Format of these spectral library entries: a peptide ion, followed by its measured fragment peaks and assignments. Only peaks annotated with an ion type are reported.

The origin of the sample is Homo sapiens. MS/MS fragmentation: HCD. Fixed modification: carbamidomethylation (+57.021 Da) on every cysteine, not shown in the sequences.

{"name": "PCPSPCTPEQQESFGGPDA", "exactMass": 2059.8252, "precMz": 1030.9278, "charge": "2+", "data": [[302.136, 1000, "y3"], [800.311, 348, "b7"], [442.179, 319, "b4"], [359.159, 274, "y4"], [258.092, 273, "b2"], [416.179, 269, "y5"], [1261.540, 200, "y12"], [213.089, 182, "PD internal"], [563.250, 177, "y6"], [782.294, 156, "b7-H2O"], [327.131, 151, "GGPD internal"], [270.109, 134, "GPD internal"], [699.265, 131, "b6"], [398.168, 101, "y5-H2O"], [650.284, 85, "y7"], [155.082, 51, "GP internal"], [284.125, 48, "y3-H2O"], [1026.394, 44, "b9"], [127.087, 43, "GP-CO internal"], [230.096, 40, "a2"], [424.167, 39, "b4-H2O"], [543.222, 39, "PSPCT internal"], [120.082, 39, "immonium F"], [1645.682, 36, "b14"], [227.103, 30, "PE internal"], [212.103, 29, "GGP internal"], [205.083, 29, "y2"], [341.150, 29, "y4-H2O"]]}
Match confidence: secure

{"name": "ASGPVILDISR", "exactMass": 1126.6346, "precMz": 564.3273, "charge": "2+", "data": [[603.349, 1000, "y5"], [716.433, 987, "y6"], [490.264, 364, "y4"], [375.236, 276, "y3"], [815.501, 274, "y7"], [456.782, 245, "y8++"], [254.151, 208, "GPV internal"], [155.082, 183, "GP internal"], [169.134, 172, "PV-CO internal"], [969.579, 157, "y9"], [197.129, 152, "PV internal"], [912.552, 146, "y8"], [127.087, 97, "GP-CO internal"], [412.223, 72, "b5"], [175.120, 71, "y1"], [198.088, 71, "b3-H2O"], [262.153, 69, "y2"], [394.208, 58, "b5-H2O"], [341.180, 57, "SGPV internal"], [367.236, 55, "GPVI internal"], [384.225, 51, "a5"], [310.214, 45, "PVI internal"], [131.082, 43, "a2"], [159.077, 42, "b2"], [507.298, 42, "b6-H2O"], [141.067, 37, "b2-H2O"], [1056.604, 34, "y10"], [485.291, 29, "y9++"], [313.155, 27, "b4"], [242.115, 20, "SGP internal"], [173.130, 17, "IS-CO internal"], [245.127, 16, "y2-NH3"], [183.114, 16, "IS-H2O internal"], [497.312, 15, "a6"], [201.124, 14, "IS internal"], [525.305, 14, "b6"], [229.120, 12, "LD internal"]]}
Match confidence: secure

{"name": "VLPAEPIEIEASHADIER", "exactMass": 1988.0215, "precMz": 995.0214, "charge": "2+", "data": [[888.946, 1000, "y16++"], [1479.749, 837, "y13"], [298.142, 771, "PAE internal"], [740.381, 758, "y6"], [1027.494, 309, "y9"], [1140.571, 250, "y10"], [169.098, 247, "PA internal"], [898.442, 242, "y8"], [1269.616, 219, "y11"], [417.249, 173, "y3"], [804.898, 159, "y14++"], [183.150, 79, "LP-CO internal"], [510.294, 76, "b5"], [827.410, 74, "y7"], [795.903, 71, "y14-H2O++"], [880.447, 71, "y8-H2O"], [532.278, 70, "y4"], [340.188, 70, "EPI internal"], [213.161, 65, "b2"], [141.103, 65, "PA-CO internal"], [603.317, 61, "y5"], [175.120, 59, "y1"], [310.214, 57, "b3"], [411.227, 56, "LPAE internal"], [482.300, 51, "a5"], [508.281, 50, "PAEPI internal"], [211.145, 43, "LP internal"]]}
Match confidence: secure

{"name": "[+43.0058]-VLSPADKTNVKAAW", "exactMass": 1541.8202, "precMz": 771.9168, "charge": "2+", "data": [[600.820, 1000, "y11++"], [1200.634, 989, "y11"], [256.164, 788, "b2"], [644.335, 655, "y12++"], [143.081, 496, "b1"], [1287.662, 415, "y12"], [634.352, 401, "b12++"], [205.096, 275, "y1"], [343.197, 267, "b3"], [700.878, 263, "y13++"], [669.870, 251, "b13++"], [115.086, 234, "a1"], [475.265, 204, "y4"], [1068.565, 195, "b10"], [276.134, 153, "y2"], [1196.661, 137, "b11"], [763.403, 126, "precursor-NH3++"], [1103.586, 123, "y10"], [917.516, 120, "y8"], [969.497, 110, "b9"], [941.500, 109, "a9"], [1032.539, 106, "y9"], [625.347, 103, "b12-H2O++"], [412.216, 87, "PADK internal"], [789.423, 83, "y7"], [201.123, 82, "LS internal"], [762.905, 76, "precursor-H2O++"], [591.811, 75, "y11-H2O++"], [284.123, 74, "PAD internal"], [598.829, 71, "b11++"], [1400.748, 70, "y13"], [691.876, 63, "y13-H2O++"], [325.185, 59, "b3-H2O"]]}
Match confidence: secure

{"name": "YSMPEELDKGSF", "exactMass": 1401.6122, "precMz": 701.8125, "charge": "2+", "data": [[1021.480, 1000, "y9"], [364.133, 500, "b3-H2O"], [251.103, 458, "b2"], [136.075, 412, "immonium Y"], [233.092, 312, "b2-H2O"], [223.108, 278, "a2"], [166.086, 230, "y1"], [795.398, 210, "y7"], [227.102, 204, "PE internal"], [553.264, 201, "y5"], [438.235, 196, "y4"], [120.081, 151, "immonium F"], [666.347, 133, "y6"], [924.429, 125, "y8"], [712.352, 119, "PEELDK internal"], [584.255, 113, "PEELD internal"], [356.145, 112, "PEE internal"], [1152.519, 73, "y10"], [511.248, 70, "y9++"], [199.107, 55, "PE-CO internal"], [1221.561, 49, "y11-H2O"], [253.117, 48, "y2"], [777.376, 43, "y7-H2O"], [358.142, 35, "MPE internal"], [244.127, 29, "DK internal"]]}
Match confidence: secure